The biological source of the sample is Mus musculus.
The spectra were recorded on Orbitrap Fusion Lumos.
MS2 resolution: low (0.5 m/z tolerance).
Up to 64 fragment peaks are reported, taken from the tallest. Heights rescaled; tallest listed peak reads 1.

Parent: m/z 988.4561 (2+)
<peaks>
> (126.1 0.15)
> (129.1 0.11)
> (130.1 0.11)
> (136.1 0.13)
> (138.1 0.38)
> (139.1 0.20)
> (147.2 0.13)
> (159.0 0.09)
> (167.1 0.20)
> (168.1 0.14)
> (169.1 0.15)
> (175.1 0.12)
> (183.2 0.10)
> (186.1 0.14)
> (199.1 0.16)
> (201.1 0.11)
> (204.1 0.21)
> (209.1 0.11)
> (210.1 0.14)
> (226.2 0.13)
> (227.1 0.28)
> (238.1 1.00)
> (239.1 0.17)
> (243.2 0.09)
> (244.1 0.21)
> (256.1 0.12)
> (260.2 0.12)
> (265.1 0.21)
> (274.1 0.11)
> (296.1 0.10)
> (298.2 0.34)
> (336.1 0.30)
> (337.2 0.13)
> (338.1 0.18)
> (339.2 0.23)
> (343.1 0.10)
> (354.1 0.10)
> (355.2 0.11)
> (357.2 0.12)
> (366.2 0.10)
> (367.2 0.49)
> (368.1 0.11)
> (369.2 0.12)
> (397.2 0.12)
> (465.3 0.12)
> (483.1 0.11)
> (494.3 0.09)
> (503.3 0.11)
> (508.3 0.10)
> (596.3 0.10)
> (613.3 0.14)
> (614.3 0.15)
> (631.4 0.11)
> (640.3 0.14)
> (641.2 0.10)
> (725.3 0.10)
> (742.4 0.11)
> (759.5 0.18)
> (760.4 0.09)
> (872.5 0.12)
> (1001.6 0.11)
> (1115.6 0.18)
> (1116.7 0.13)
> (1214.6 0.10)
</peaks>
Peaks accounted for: {"238.1": "b3-H3PO4", "367.2": "b4-H3PO4", "336.1": "b3", "265.1": "b2", "167.1": "b2-H3PO4", "1115.6": "y9", "759.5": "y6", "614.3": "y5-NH3", "613.3": "y5-H2O", "147.2": "y1", "1116.7": "y9 isotope", "872.5": "y7", "260.2": "y2", "465.3": "b4", "742.4": "y6-NH3", "129.1": "y1-H2O", "503.3": "y4", "631.4": "y5", "1001.6": "y8", "368.1": "b4-H3PO4 isotope", "1214.6": "y10", "243.2": "y2-NH3", "760.4": "y6 isotope"}
Leading candidate: S(ph)PAEPEAVNEIQQNELK
Chance of being right: 0.99
PTMs: phosphorylation on S1
Molecular formula: C80H131N22O34P
Error: +2.1 ppm
Bond coverage: 12 of 16
Source protein: Phosphatidylinositide phosphatase SAC2 (Inpp5f, Q8CDA1)
Protein positions: 1103-1119
Taxon: Mus musculus
Order not fixed by the main ion series: S1-P2, P5-A7, N14-E15